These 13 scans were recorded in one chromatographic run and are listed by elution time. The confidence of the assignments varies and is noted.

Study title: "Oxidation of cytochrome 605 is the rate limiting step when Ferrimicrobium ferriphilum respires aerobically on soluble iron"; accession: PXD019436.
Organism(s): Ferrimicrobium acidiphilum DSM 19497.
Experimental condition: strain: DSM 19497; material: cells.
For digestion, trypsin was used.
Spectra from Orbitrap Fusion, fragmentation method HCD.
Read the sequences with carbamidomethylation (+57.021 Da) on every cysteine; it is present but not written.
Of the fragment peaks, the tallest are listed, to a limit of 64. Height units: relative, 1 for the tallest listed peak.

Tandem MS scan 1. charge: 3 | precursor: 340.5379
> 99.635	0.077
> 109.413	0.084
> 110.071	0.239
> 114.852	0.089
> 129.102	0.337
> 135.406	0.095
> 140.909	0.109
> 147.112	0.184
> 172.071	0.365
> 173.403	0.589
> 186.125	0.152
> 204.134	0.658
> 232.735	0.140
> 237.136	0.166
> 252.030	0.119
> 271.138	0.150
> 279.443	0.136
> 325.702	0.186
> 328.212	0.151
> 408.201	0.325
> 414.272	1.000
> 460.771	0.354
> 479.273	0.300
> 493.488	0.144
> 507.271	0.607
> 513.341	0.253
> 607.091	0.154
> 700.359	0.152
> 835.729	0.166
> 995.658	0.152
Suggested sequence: VGNVHVPIGK
Probability correct: 0.99
Precursor mass error: -0.5 ppm; Order taken from the database: G2-N3, P7-I8
Peak labels: 110.071 (immonium H), 129.102 (a2), 147.112 (y1), 172.071 (int(GN)), 186.125 (y2-H2O), 204.134 (y2), 237.136 (int(VH)), 271.138 (b3), 325.702 (y6 2+), 408.201 (int(GNVH)), 414.272 (y4), 460.771 (y9 2+), 479.273 (a5), 507.271 (b5), 513.341 (y5)

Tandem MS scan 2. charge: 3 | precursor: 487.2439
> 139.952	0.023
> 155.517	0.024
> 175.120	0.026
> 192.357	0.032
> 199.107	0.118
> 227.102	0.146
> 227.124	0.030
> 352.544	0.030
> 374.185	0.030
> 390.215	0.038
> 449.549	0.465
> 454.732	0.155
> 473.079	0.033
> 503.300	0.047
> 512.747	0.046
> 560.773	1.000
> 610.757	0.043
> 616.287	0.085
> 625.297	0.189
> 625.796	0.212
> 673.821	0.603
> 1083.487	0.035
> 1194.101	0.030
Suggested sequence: IPEPDESYPTRR
Probability correct: 0.99
Precursor mass error: -0.3 ppm; Order taken from the database: P4-D5, S7-R11
Peak labels: 175.120 (y1), 199.107 (int(PT)), 227.102 (int(PE)), 374.185 (y9 3+), 390.215 (y6 2+), 449.549 (y11 3+), 454.732 (y7 2+), 560.773 (y9 2+), 616.287 (y10-H2O 2+), 625.297 (y10 2+), 625.796 (y10 2+ iso1), 673.821 (y11 2+)

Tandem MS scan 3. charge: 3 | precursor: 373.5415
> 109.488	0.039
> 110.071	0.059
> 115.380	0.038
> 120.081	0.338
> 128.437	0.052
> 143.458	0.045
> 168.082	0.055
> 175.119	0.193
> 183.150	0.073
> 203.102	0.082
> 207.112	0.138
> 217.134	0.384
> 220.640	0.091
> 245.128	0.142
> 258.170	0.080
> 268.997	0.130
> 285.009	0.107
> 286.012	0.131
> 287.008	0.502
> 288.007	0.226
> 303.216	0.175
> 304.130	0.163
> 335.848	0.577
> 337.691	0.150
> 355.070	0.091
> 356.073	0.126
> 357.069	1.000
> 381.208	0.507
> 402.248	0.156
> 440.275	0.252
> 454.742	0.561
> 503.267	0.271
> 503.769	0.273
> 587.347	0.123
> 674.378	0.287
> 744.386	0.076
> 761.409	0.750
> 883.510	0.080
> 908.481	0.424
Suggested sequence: LPFSSFHKR
Probability correct: 0.99
Precursor mass error: -0.5 ppm; Order taken from the database: none
Peak labels: 110.071 (immonium H), 120.081 (immonium F), 175.119 (y1), 183.150 (a2), 217.134 (int(PF-CO)), 220.640 (y3 2+), 245.128 (int(PF)), 303.216 (y2), 335.848 (y8 3+), 337.691 (y5 2+), 381.208 (y6 2+), 440.275 (y3), 454.742 (y7 2+), 503.267 (y8 2+), 503.769 (y8 2+ iso1), 587.347 (y4), 674.378 (y5), 744.386 (y6-NH3), 761.409 (y6), 908.481 (y7)

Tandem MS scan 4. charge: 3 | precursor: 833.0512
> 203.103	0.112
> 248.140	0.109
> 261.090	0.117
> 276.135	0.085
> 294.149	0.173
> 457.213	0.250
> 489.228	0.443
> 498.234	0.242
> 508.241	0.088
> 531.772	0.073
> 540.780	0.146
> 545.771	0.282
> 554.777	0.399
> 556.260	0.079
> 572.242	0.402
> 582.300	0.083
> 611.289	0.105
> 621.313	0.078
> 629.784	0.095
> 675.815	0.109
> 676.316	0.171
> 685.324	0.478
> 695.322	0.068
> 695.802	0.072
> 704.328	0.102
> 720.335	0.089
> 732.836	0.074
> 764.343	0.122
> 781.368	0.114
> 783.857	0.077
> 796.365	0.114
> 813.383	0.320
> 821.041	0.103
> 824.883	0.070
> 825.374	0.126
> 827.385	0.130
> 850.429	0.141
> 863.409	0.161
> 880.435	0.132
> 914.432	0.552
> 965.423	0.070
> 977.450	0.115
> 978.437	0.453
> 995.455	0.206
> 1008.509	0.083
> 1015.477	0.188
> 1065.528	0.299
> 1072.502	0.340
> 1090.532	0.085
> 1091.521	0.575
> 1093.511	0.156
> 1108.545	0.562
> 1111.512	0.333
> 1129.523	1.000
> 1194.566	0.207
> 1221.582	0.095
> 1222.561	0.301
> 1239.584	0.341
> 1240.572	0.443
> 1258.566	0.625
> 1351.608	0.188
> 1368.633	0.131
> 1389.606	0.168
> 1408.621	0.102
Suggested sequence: QFGPDHVVDLMEGGTTQLDYM[+15.9949]K
Probability correct: 0.99
Precursor mass error: +0.7 ppm; Order taken from the database: Q1-F2, G3-V7, M21-K22
Peak labels: 203.103 (int(TT)), 248.140 (a2), 261.090 (int(ME)), 276.135 (b2), 294.149 (y2), 457.213 (y3), 489.228 (b9-H2O 2+), 498.234 (b9 2+), 508.241 (y8 2+), 545.771 (b10-H2O 2+), 554.777 (b10 2+), 556.260 (y10-H2O 2+), 572.242 (y4), 611.289 (b11-H2O 2+), 629.784 (y11 2+), 675.815 (b12-H2O 2+), 676.316 (b12-H2O 2+ iso1), 685.324 (y5), 704.328 (b13-H2O 2+), 732.836 (b14-H2O 2+), 764.343 (b7-NH3), 781.368 (b7), 783.857 (b15-NH3 2+), 813.383 (y6), 827.385 (parent-NH3 3+), 850.429 (y7-CH4SO), 863.409 (b8-NH3), 880.435 (b8), 914.432 (y7), 977.450 (b9-H2O), 978.437 (b9-NH3), 995.455 (b9), 1008.509 (y9-CH4SO), 1015.477 (y8), 1065.528 (y10-CH4SO), 1072.502 (y9), 1090.532 (b10-H2O), 1091.521 (b10-NH3), 1108.545 (b10), 1111.512 (y20 2+), 1129.523 (y10), 1194.566 (y11-CH4SO), 1221.582 (b11-H2O), 1222.561 (b11-NH3), 1239.584 (b11), 1258.566 (y11), 1351.608 (b12-NH3), 1368.633 (b12), 1389.606 (y12), 1408.621 (b13-NH3)

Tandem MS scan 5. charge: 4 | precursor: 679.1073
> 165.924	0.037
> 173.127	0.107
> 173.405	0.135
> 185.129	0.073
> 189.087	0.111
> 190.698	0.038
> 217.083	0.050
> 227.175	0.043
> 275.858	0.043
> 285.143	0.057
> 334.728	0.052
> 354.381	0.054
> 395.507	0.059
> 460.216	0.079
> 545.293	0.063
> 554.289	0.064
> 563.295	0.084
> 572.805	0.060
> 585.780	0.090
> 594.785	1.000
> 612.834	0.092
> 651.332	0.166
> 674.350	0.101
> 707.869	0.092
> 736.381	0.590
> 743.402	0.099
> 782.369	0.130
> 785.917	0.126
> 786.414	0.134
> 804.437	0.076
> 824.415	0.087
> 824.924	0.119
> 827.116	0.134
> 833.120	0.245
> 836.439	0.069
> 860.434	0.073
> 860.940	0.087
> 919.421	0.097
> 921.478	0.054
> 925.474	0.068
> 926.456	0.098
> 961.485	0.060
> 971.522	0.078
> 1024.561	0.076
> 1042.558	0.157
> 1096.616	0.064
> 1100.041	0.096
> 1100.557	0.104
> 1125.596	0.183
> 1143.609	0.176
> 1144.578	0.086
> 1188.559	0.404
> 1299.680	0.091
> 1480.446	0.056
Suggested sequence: DTSTIRPLSATVGLIPTAHGSGMFQR
Probability correct: 0.90
Precursor mass error: -0.6 ppm; Order taken from the database: D1-T2, S3-R6, P7-S9, P16-A18, G20-R26
Peak labels: 189.087 (a2), 217.083 (b2), 227.175 (int(LI)), 460.216 (y8 2+), 585.780 (y11-H2O 2+), 594.785 (y11 2+), 612.834 (b12-H2O 2+), 651.332 (y12 2+), 674.350 (b6), 707.869 (y13 2+), 736.381 (y14 2+), 782.369 (y7), 785.917 (y15 2+), 786.414 (y15 2+ iso1), 833.120 (y24 3+), 836.439 (y16 2+), 919.421 (y8), 971.522 (b9), 1042.558 (b10), 1125.596 (b11-H2O), 1143.609 (b11), 1188.559 (y11)

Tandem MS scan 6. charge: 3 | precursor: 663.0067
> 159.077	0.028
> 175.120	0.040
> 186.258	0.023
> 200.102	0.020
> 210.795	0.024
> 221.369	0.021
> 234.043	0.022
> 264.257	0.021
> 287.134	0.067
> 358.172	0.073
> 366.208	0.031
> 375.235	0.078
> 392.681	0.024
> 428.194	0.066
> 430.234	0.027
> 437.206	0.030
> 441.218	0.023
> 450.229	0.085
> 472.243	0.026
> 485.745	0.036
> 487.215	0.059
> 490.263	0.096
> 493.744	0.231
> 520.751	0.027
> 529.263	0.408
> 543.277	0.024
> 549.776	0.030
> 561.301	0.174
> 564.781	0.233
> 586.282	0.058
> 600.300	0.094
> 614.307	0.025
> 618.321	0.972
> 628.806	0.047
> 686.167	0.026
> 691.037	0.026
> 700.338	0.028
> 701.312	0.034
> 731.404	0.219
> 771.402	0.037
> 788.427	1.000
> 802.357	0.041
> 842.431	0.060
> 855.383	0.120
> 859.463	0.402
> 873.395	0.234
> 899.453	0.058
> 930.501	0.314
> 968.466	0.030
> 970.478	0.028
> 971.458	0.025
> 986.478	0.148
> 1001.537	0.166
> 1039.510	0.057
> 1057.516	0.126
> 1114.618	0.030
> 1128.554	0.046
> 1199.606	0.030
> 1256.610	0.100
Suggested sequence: SAQAEVDTALAAAGLGADSIR
Probability correct: 0.99
Precursor mass error: -1.8 ppm; Order taken from the database: S1-A2, S19-I20
Peak labels: 159.077 (b2), 175.120 (y1), 200.102 (int(AQ)), 287.134 (b3), 358.172 (b4), 366.208 (y7 2+), 375.235 (y3), 430.234 (y9 2+), 487.215 (b5), 490.263 (y4), 561.301 (y5), 586.282 (b6), 618.321 (y6), 701.312 (b7), 731.404 (y7), 771.402 (y8-NH3), 788.427 (y8), 802.357 (b8), 842.431 (y9-NH3), 855.383 (b9-H2O), 859.463 (y9), 873.395 (b9), 930.501 (y10), 968.466 (b10-H2O), 986.478 (b10), 1001.537 (y11), 1039.510 (b11-H2O), 1057.516 (b11), 1114.618 (y12), 1128.554 (b12), 1256.610 (b14)

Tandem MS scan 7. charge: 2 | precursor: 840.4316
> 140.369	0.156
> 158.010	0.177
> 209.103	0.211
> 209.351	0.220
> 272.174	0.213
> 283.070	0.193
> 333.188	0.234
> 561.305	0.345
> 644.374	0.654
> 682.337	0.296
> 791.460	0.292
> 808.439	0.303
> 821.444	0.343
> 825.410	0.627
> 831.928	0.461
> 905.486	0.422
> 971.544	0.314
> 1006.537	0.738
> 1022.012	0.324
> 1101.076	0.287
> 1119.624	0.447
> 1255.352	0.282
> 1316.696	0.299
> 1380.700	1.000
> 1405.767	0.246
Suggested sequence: WLGGM[+15.9949]LTNFPTIASR
Probability correct: 0.90
Precursor mass error: -0.9 ppm; Order taken from the database: W1-L2, G3-M5, N8-F9, P10-I12, A13-R15
Peak labels: 272.174 (a2), 333.188 (y3), 644.374 (y6), 682.337 (y13-NH3 2+), 808.439 (parent-CH4SO 2+), 831.928 (parent-NH3 2+), 905.486 (y8), 1006.537 (y9), 1119.624 (y10), 1316.696 (y13-CH4SO), 1380.700 (y13)

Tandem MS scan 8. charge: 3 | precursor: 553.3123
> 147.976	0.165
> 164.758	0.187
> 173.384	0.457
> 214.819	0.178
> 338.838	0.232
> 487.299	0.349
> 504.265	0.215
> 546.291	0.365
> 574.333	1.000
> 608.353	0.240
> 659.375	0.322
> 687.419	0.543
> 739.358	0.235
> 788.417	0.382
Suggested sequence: NNLQTISSLLSLQAR
Probability correct: 0.60
Peak labels: 487.299 (y4), 574.333 (y5), 687.419 (y6)

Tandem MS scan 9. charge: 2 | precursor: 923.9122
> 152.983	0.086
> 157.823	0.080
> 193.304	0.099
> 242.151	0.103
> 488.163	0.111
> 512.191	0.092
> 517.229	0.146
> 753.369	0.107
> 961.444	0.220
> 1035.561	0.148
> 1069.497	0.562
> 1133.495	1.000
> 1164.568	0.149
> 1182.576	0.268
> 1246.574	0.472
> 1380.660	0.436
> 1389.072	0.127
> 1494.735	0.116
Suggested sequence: AEGDDLLGDAYEYLM[+15.9949]R
Probability correct: 0.90
Precursor mass error: +0.4 ppm; Order taken from the database: A1-D5, G8-D9, A10-R16
Peak labels: 488.163 (b5), 961.444 (y7), 1069.497 (y9-CH4SO), 1133.495 (y9), 1182.576 (y10-CH4SO), 1246.574 (y10)

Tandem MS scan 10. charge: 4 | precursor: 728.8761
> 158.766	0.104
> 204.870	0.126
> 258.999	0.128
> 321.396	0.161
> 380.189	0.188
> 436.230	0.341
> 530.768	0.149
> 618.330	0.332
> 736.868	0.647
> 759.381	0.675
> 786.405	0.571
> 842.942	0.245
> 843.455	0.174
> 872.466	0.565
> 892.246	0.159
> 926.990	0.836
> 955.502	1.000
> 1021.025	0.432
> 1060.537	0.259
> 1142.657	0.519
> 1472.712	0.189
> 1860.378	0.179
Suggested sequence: NHALPPEIMGPAIVFLASNASHGINGER
Probability correct: 0.90
Precursor mass error: -0.3 ppm; Order taken from the database: N1-L4, P5-E7, P11-A12, F15-R28
Peak labels: 380.189 (b7 2+), 436.230 (b4), 530.768 (b10 2+), 618.330 (y18 3+), 736.868 (y14 2+), 759.381 (b7), 786.405 (y15 2+), 842.942 (y16 2+), 872.466 (b8), 926.990 (y18 2+), 955.502 (y19 2+), 1021.025 (y20 2+), 1060.537 (b10), 1472.712 (y14)

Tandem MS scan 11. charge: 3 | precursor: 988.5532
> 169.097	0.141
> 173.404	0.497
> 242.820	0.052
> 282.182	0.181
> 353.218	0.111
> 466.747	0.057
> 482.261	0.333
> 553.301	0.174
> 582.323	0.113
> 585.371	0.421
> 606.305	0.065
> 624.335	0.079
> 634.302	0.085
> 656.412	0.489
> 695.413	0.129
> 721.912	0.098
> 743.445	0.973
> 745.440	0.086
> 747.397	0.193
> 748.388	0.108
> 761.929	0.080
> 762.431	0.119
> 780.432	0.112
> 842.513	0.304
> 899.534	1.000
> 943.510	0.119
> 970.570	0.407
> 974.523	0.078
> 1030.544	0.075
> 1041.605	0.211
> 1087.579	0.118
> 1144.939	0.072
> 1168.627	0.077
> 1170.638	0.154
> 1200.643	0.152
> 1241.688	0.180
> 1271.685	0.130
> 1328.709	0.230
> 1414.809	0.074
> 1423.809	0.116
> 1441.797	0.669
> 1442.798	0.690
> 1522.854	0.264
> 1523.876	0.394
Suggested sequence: LLLEDYPVSGLAGIPAIAEAAGVSAPTIVR
Probability correct: 0.99
Precursor mass error: -0.1 ppm; Order taken from the database: L1-Y6, P7-V8, P15-I17, P26-R30
Peak labels: 169.097 (int(PA)), 282.182 (int(IPA)), 353.218 (int(PAIA)), 482.261 (int(PAIAE)), 553.301 (int(PAIAEA)), 585.371 (y5), 656.412 (y6), 743.445 (y7), 747.397 (b6), 761.929 (y16 2+), 762.431 (y16 2+ iso1), 842.513 (y8), 899.534 (y9), 943.510 (b8), 970.570 (y10), 1030.544 (b9), 1041.605 (y11), 1087.579 (b10), 1170.638 (y12), 1200.643 (b11), 1241.688 (y13), 1271.685 (b12), 1328.709 (b13), 1423.809 (b14-H2O), 1441.797 (b14), 1442.798 (b14 iso1), 1522.854 (y16)

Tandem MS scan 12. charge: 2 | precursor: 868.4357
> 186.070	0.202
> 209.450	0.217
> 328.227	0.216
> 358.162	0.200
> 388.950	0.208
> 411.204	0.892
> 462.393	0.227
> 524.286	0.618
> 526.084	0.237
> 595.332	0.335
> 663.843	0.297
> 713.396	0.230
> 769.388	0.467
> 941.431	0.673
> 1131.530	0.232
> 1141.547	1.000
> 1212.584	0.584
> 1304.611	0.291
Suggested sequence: [-17.0265]-QWILASLGDHADAVEK
Probability correct: 0.90
Precursor mass error: -0.5 ppm; Order taken from the database: Q1-I3, S6-L7, G8-D9, H10-K16
Peak labels: 411.204 (b3), 524.286 (b4), 769.388 (y7), 941.431 (y9), 1141.547 (y11), 1212.584 (y12)

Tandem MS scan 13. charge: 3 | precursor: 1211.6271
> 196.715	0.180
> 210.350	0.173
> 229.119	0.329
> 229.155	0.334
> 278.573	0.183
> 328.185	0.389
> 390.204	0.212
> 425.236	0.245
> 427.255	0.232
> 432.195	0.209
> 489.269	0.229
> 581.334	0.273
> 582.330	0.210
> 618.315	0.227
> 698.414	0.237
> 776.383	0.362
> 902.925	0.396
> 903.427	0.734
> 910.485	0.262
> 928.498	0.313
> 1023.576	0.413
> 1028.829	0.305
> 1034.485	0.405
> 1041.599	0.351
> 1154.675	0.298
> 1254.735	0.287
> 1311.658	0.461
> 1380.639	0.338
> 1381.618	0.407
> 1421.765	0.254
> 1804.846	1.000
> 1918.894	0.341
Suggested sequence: DLVVTAVETLLVSDLFLPVDIAEM[+15.9949]AWSAEVENK
Probability correct: 0.90
Precursor mass error: +0.3 ppm; Order taken from the database: D1-L2, T5-V7, E8-T9, V12-L17, P18-W26, S27-A28, E31-K33
Peak labels: 229.119 (b2), 328.185 (b3), 390.204 (y3), 427.255 (b4), 489.269 (y4), 581.334 (b6-H2O), 618.315 (y5), 698.414 (b7), 776.383 (y7), 902.925 (y16 2+), 903.427 (y16 2+ iso1), 910.485 (b9-H2O), 928.498 (b9), 1023.576 (b10-H2O), 1041.599 (b10), 1154.675 (b11), 1804.846 (y16)